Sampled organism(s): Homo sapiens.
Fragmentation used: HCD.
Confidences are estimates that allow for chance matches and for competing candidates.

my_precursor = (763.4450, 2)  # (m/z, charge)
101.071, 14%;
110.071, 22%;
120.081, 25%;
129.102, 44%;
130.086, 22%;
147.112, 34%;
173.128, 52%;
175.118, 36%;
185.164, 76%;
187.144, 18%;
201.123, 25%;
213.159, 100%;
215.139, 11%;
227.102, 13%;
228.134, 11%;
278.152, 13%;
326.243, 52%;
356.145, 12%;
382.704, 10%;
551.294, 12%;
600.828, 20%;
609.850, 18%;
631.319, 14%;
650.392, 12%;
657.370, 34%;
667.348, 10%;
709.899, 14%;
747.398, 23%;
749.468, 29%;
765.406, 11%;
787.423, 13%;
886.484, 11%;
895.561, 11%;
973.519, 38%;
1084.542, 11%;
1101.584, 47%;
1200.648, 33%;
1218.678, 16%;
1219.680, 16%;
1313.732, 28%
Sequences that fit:
* IVLVQSVRPGGAAMK	almost certain
Calculated monoisotopic mass: 1524.8810 Da
Precursor error: -3.6 ppm
Organism: Homo sapiens
Measured neutral mass: 1524.875 Da
Residues whose order the peaks leave open: I1-V2, P9-A13
Peak identities: 213.159: b2 | 185.164: a2 | 326.243: b3 | 1101.584: y11 | 129.102: y1-H2O | 973.519: y10 | 147.112: y1 | 657.370: y13++ | 1200.648: y12 | 1313.732: y13 | 130.086: y1-NH3 | 600.828: y12++ | 101.071: Imm-Q | 631.319: y7 | 278.152: y2 | 787.423: y8 | 551.294: y11++ | 895.561: b8 | 886.484: y9 | 228.134: internal VQ